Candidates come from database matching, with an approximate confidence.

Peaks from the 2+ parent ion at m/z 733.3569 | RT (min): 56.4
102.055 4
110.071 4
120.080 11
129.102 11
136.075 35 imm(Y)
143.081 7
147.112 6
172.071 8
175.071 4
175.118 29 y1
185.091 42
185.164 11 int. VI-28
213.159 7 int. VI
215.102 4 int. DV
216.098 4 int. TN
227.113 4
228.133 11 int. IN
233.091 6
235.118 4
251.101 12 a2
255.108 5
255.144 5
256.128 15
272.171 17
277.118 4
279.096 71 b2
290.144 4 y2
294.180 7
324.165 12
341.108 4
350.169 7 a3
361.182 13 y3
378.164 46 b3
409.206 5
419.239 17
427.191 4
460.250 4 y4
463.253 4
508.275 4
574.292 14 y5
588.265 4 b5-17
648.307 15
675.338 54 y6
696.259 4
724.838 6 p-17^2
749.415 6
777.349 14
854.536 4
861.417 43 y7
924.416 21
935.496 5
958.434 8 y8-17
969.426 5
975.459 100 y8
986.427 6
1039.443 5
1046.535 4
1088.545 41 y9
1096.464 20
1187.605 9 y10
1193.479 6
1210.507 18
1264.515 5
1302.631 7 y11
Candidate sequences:
#1 YDVINWTNVADR - very high, 99%
Modifications: none | Theoretical neutral mass: 1464.6997 Da | Precursor mass error: -0.3 ppm | Share of listed intensity explained: 61% | Cleavages seen: 11 of 11 | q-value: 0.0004 | Protein: Superoxide dismutase (LOC116292528, A0A6P8HSS1) | Position in protein: 207-218 | Cleavage: one end was not made by the enzyme | Order not shown by the fragments: none

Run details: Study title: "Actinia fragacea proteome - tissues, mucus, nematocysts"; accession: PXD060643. The sample was taken from Actinia fragacea. Sample details: extract: SDT buffer protein extract, trypsin digest. The peptides come from proteins digested with trypsin. MS used: Q Exactive HF.